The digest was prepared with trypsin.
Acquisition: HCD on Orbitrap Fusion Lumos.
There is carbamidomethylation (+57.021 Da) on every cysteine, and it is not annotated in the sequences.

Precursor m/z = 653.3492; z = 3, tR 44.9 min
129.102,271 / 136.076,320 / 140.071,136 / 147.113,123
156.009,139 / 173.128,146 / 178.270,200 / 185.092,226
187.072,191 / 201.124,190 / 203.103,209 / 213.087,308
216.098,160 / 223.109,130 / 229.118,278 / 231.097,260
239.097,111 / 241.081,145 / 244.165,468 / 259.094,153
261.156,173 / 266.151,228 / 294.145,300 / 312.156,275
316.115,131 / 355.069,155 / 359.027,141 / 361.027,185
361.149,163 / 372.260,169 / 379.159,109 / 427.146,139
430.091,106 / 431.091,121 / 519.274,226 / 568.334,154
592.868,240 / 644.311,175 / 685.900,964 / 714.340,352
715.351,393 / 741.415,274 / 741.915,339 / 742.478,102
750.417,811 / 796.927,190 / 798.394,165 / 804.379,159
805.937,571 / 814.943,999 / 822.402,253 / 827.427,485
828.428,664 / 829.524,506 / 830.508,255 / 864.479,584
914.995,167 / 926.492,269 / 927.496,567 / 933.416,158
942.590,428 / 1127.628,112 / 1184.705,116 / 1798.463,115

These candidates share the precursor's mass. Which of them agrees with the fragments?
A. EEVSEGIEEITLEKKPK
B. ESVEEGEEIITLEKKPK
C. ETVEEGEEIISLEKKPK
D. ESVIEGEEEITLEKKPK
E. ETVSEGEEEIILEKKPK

C
Match counts for b and y ions: 6 for A, 5 for B, 14 for C, 5 for D and 8 for E.

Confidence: near certain, 99%
Fragment annotation:
- y14++, 814.943
- y12++, 685.900
- y13++, 750.417
- y15++, 864.479
- y14-H2O++, 805.937
- y7, 829.524
- y2, 244.165
- y8, 942.590
- y13-NH3++, 741.915
- b2-H2O, 213.087
- internal VE, 229.118
- b3-H2O, 312.156
- y13-H2O++, 741.415
- y1-H2O, 129.102
- b2, 231.097
- y10++, 592.868
- a2, 203.103
- internal EG, 187.072
- internal TV, 201.124
- y3, 372.260
- y16++, 914.995
- internal EE, 259.094
- internal TV-CO, 173.128
- internal EE-H2O, 241.081
- internal EEG, 316.115
- y1, 147.113
- y10, 1184.705
- y6, 742.478